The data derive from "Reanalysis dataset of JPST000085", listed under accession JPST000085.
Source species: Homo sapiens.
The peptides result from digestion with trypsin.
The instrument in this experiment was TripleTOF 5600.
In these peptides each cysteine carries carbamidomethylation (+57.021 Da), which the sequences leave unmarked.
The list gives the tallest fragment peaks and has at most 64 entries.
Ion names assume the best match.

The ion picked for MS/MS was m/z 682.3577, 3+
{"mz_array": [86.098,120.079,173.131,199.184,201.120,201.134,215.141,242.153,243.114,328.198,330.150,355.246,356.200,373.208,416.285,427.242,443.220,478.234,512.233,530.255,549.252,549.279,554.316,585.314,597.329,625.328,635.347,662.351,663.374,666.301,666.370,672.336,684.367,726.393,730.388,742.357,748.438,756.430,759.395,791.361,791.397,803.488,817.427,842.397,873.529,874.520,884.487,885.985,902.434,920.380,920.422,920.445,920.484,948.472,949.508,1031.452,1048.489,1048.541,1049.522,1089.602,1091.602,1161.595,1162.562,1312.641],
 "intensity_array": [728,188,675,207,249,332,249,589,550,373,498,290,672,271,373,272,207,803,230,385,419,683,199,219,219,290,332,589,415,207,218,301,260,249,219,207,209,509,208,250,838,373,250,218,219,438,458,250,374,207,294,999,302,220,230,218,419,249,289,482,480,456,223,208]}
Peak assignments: 478.234 is y4, 662.351 is y6 +LA, 791.397 is y7 +E, 920.422 is y8 +E, 1048.489 is y9 +Q, 1161.595 is y10 +L, 201.120 is b2 +SL, 530.255 is b5 +EAE, 756.430 is b7 +IL, 884.487 is b8 +Q, 902.434 is y8-H2O, 1031.452 is y9-NH3, 512.233 is b5-H2O, 625.328 is b6-H2O, 173.131 is a2, 443.220 is internal LEAE, 86.098 is imm L/I
Candidate: SLEAEILQLQEELASSER [90%]
Mods: none
Molecular formula: C86H145N23O34
Theoretical neutral mass: 2044.0324 Da
Intensity explained: 34%
Bonds covered: 9 of 17
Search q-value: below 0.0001
Source protein: Myosin-10 (MYH10, P35580)
Measured neutral mass: 2044.051 Da
Order not fixed by the main ion series: S1-L2, E3-E5, L13-A14, S15-R18